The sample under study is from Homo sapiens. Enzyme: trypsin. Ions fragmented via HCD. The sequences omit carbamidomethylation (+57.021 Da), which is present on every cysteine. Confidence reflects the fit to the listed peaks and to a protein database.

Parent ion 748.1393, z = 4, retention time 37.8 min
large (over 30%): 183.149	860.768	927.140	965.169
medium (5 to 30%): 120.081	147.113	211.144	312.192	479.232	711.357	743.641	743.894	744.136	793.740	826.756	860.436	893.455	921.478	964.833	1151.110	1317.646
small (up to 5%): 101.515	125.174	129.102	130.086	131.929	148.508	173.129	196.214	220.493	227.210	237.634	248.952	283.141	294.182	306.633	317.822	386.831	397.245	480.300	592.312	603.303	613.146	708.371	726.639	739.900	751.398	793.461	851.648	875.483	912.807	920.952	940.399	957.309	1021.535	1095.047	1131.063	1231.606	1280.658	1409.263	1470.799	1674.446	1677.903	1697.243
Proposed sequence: PITVTVEEQRSQSVRPGADVTFICTAK
Est. probability: 90%
Mods: only the fixed ones; Chemical formula: C128H213N37O43S; Calculated mass: 2988.5339 Da; Matched intensity: 73%; Source protein: Basement membrane-specific heparan sulfate proteoglycan core protein (HSPG2, P98160); Position in protein: 1770-1796; Protein's organism: Homo sapiens
Fragment annotation:
120.081  immonium F
129.102  y1-H2O
130.086  y1-NH3
147.113  y1
183.149  a2
211.144  b2
294.182  b3-H2O
312.192  b3
479.232  y4
592.312  y5
743.641  parent-H2O^4
743.894  parent-H2O^4 13C
826.756  y22^3
860.436  y23^3
860.768  y23^3 13C
893.455  y24^3
921.478  y8-H2O
927.140  y25^3
964.833  y26^3
965.169  y26^3 13C